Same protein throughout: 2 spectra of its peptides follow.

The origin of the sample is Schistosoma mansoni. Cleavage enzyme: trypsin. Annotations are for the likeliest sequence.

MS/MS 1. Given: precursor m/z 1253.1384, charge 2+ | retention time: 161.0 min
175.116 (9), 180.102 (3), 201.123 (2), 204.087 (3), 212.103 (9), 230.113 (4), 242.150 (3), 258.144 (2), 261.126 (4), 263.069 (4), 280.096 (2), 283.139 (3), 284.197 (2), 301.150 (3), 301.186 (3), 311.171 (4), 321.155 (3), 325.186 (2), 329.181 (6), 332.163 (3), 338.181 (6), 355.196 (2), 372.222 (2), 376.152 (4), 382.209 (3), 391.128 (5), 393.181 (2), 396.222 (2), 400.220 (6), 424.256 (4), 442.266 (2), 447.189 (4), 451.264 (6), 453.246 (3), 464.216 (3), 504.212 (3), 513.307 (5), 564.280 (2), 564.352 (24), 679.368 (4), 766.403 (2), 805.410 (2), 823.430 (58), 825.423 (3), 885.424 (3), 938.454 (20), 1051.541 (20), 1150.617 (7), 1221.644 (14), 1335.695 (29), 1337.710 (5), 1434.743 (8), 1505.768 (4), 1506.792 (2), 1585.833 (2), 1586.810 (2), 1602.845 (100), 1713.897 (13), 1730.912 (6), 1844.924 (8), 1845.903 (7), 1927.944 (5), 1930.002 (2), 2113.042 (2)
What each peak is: 175.12 = y1 +R, 338.18 = y2 +Y, 451.26 = y3 +I, 564.35 = y4 +I, 679.37 = y5 +D, 766.40 = y6 +S, 823.43 = y7 +G, 938.45 = y8 +D, 1051.54 = y9 +I, 1150.62 = y10 +V, 1221.64 = y11 +A, 1335.70 = y12 +N, 1434.74 = y13 +V, 1505.77 = y14 +A, 1602.85 = y15 +P, 1730.91 = y16 +Q, 1845.90 = y17 +D, 230.11 = b3 +ASA, 329.18 = b4 +V, 400.22 = b5 +A, 513.31 = b6 +L, 321.16 = y2-NH3, 805.41 = y7-H2O, 1585.83 = y15-NH3, 1713.90 = y16-NH3, 212.10 = b3-H2O, 311.17 = b4-H2O, 382.21 = b5-H2O, 885.42 = b9-H2O, 301.19 = a4, 372.22 = a5, 242.15 = int. AVA, 258.14 = int. SAV, 261.13 = int. LM(+15.99), 263.07 = int. M(+15.99)D, 284.20 = int. VAL, 332.16 = int. ALM(+15.99), 376.15 = int. LM(+15.99)D, 391.13 = int. M(+15.99)DQ, 396.22 = int. QPAV, 447.19 = int. ALM(+15.99)D, 453.25 = int. PAVNA, 504.21 = int. LM(+15.99)DQ
Candidates, best first:
1. ASAVALM(+15.99)DQPAVNAVIDGSDIIYR, 0.99

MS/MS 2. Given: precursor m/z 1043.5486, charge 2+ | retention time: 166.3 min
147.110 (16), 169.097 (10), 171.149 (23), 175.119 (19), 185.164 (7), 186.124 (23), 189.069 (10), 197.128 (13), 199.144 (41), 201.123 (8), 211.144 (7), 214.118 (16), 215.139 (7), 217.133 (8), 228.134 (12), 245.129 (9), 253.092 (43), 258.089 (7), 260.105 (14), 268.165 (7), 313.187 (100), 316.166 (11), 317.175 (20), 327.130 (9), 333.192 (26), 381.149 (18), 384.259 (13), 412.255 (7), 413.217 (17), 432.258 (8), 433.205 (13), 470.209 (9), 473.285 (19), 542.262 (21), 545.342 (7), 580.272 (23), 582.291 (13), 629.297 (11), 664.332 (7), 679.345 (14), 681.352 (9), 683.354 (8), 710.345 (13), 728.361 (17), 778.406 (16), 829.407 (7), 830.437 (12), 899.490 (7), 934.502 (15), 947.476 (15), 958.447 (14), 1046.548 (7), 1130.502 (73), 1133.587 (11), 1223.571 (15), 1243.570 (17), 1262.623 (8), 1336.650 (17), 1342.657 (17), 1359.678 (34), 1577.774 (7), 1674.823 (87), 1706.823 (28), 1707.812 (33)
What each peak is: 147.11 = y1 +K, 333.19 = y2 +W, 432.26 = y3 +V, 545.34 = y4 +I, 947.48 = y8, 1046.55 = y9 +V, 1133.59 = y10 +S, 1262.62 = y11 +E, 1577.77 = y14 +PFA, 1674.82 = y15 +P, 199.14 = b2 +VV, 313.19 = b3 +N, 412.26 = b4 +V, 316.17 = y2-NH3, 829.41 = y7-NH3, 171.15 = a2, 384.26 = a4, 413.22 = int. PPFA, 542.26 = int. PPFAE
Candidates, best first:
1. VVNVPPFAESVTEGDIVWK, 0.99

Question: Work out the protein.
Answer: Dihydrolipoyllysine-residue succinyltransferase component of 2-oxoglutarate dehydrogenase complex, mitochondrial (A0A3Q0KJW2).

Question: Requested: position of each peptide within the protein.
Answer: VVNVPPFAESVTEGDIVWK (60-78), ASAVALMDQPAVNAVIDGSDIIYR (260-283).

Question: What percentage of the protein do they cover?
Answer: Coverage: 43 of 424 residues, 10%.